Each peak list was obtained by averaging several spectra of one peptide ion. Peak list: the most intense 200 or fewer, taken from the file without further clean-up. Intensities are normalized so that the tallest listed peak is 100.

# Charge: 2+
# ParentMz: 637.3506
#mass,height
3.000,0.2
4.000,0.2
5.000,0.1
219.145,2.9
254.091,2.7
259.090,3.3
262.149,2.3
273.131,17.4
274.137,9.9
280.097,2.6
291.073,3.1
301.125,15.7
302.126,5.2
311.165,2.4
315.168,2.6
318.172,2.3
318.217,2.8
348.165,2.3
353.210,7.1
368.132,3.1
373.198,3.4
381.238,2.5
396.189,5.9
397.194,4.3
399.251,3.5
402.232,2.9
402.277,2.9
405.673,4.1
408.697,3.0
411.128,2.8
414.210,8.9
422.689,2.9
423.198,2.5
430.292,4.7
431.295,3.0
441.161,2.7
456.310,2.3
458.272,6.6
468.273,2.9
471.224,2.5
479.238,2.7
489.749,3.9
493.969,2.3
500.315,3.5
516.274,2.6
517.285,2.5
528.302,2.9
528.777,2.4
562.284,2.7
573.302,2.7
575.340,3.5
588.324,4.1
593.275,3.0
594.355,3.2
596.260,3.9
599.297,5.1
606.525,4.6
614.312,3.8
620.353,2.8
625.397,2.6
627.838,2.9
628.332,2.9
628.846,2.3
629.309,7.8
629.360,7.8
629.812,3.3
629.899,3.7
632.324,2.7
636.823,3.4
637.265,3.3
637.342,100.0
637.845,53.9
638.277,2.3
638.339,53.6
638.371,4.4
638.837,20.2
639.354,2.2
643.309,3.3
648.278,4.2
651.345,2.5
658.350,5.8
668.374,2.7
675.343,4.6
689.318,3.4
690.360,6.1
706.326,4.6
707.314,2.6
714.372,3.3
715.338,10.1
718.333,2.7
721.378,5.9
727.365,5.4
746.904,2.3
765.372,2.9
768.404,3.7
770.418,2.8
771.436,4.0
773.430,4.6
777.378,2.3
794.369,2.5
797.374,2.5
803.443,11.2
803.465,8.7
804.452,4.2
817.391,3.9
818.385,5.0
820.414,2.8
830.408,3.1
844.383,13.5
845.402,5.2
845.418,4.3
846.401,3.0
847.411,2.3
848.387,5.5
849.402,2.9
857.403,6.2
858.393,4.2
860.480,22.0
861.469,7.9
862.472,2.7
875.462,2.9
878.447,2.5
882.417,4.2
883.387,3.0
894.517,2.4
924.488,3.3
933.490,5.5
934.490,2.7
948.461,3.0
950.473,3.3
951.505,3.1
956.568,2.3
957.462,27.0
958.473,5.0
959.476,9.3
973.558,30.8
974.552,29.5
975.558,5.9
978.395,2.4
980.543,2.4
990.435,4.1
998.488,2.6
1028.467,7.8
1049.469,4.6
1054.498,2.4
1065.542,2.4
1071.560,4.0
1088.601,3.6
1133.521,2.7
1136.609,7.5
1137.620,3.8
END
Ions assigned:
y4: 430.292
y7: 803.465
y7^2+: 402.232
y8: 860.480
y9: 973.558
y10: 1136.609
b2: 301.125
b3: 414.210
b4: 471.224
b6: 715.338
b7: 844.383
b7^2+: 422.689
b8: 957.462
b8^2+: 479.238
y9-NH3: 956.568
b3-H2O: 396.189
a2: 273.131
precursor^2+: 637.342
b2 iso1: 302.126
b7^2+ iso1: 423.198
precursor^2+ iso1: 637.845
precursor^2+ iso2: 638.339
precursor^2+ iso3: 638.837
y8 iso1: 861.469
y8 iso2: 862.472
b8 iso1: 958.473
y9 iso1: 974.552
y9 iso2: 975.558
y10 iso1: 1137.620
Sequences that fit:
  HYLGPFELIGK (prob. 99%)
PTMs: none; Formula: C62H92N14O15; Intensity explained: 52%; Bonds covered: 7 of 10

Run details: Sample species: Zea mays. Spectra were acquired by CID fragmentation.